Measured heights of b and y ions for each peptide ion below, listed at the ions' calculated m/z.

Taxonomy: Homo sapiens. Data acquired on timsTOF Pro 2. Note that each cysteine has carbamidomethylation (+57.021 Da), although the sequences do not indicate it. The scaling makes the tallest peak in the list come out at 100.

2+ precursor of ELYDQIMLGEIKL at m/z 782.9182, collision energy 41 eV
260.197	56	y2
373.281	61	y3
406.197	100	b3
559.345	45	y5
649.283	27	b5
672.429	49	y6
762.367	35	b6
803.470	55	y7
893.407	26	b7
916.554	15	y8
1044.612	42	y9
1159.639	65	y10
1192.555	28	b10
1322.702	39	y11

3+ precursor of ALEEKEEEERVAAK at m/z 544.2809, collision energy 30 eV
185.128	84	b2
314.171	39	b3
530.767	49	y9^2
544.357	34	y5
594.815	62	y10^2
659.336	77	y11^2
673.399	31	y6
707.346	100	b12^2
723.857	78	y12^2
742.865	47	b13^2
780.399	79	y13^2
802.442	61	y7
829.394	27	b7
931.484	24	y8
958.436	57	b8
1060.527	54	y9
1087.479	66	b9
1413.686	32	b12

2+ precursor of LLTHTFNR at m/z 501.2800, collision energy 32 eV
227.175	45	b2
328.223	27	b3
436.230	78	y3
537.278	93	y4
566.330	30	b5
674.337	66	y5
713.398	23	b6
775.385	100	y6
888.469	29	y7

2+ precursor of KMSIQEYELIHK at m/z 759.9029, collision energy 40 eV
284.172	62	y2
347.175	99	b3
460.259	100	b4
510.340	43	y4
802.446	93	y6
931.488	26	y7
1009.466	94	b8
1059.547	94	y8
1122.550	85	b9
1172.631	28	y9
1235.634	57	b10
1259.663	85	y10
1372.693	67	b11
1390.703	67	y11

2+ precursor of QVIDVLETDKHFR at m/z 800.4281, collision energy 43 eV
228.134	30	b2
322.187	39	y2
341.218	51	b3
456.245	100	b4
459.246	11	y3
555.314	25	b5
587.341	45	y4
668.398	12	b6
702.368	42	y5
797.440	54	b7
803.416	46	y6
932.458	37	y7
1013.515	19	b9
1045.542	39	y8
1141.610	23	b10
1144.611	23	y9
1259.638	28	y10
1372.722	7	y11
1471.790	38	y12

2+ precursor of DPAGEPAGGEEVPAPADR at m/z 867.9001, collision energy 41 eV
458.236	47	y4
470.188	63	b5
529.273	100	y5
567.241	17	b6
626.326	16	y6
638.278	38	b7
725.394	39	y7
1040.501	35	y10
1097.522	19	y11
1109.475	41	b12
1265.612	41	y13
1277.564	8	b14
1522.713	50	y16

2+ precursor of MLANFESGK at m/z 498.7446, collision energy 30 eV
245.132	76	b2
420.209	47	y4
567.277	53	y5
681.320	75	y6
752.357	100	y7
865.441	69	y8

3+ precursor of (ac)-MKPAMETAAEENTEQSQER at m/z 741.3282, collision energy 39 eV
304.162	43	y2
432.220	54	y3
439.204	58	y7^2
470.243	22	b4
487.228	33	b9^2
519.252	90	y4
601.284	46	b5
625.268	87	y10^2
647.311	100	y5
723.816	44	b13^2
730.326	98	b6
776.353	45	y6
831.374	29	b7
877.401	54	y7
895.882	41	b16^2
902.411	26	b8
973.448	65	b9
991.444	52	y8
1102.491	32	b10
1120.487	56	y9
1231.533	35	b11
1249.529	13	y10
1320.566	51	y11
1345.576	51	b12
1391.603	45	y12

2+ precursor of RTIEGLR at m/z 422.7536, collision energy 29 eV
345.224	22	y3
371.240	19	b3
474.267	4	y4
500.283	40	b4
557.304	100	b5
587.351	29	y5
670.388	30	b6
688.399	52	y6

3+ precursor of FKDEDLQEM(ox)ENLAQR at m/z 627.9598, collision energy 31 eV
276.171	51	b2
318.137	69	b5^2
374.215	83	y3
438.709	73	b7^2
487.299	27	y4
503.735	66	y8^2
567.764	44	y9^2
601.342	44	y5
624.306	51	y10^2
635.267	66	b5
698.290	100	b11^2
730.384	73	y6
748.351	49	b6
754.832	38	b12^2
790.351	77	b13^2
876.410	90	b7
877.420	7	y7
1005.452	6	b8
1006.462	17	y8
1152.488	7	b9
1281.530	36	b10

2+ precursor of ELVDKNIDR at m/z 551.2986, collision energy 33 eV
290.146	56	y2
517.273	41	y4
645.368	100	y5
699.367	37	b6
760.395	76	y6
812.451	40	b7
859.463	14	y7
927.478	45	b8
972.547	29	y8